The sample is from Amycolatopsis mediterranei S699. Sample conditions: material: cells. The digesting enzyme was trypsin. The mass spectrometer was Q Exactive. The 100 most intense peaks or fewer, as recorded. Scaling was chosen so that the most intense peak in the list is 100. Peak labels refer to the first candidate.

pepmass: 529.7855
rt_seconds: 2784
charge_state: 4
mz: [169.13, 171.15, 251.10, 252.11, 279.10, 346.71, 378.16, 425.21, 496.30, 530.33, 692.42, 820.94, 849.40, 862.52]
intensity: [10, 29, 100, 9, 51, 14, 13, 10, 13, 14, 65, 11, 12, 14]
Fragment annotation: 496.30 y4, 692.42 y6 +PV, 346.71 y6^2, 862.52 y8 +AV, 279.10 b2 +DY, 378.16 b3 +V, 251.10 a2, 252.11 a2 M+1
ID: DYVVPDDLHTVAVPVLAHR (probable, 90%)
Share of listed intensity explained: 76% | Bonds covered: 5 of 18 | Organism: Amycolatopsis mediterranei | Precursor neutral mass: 2115.113 Da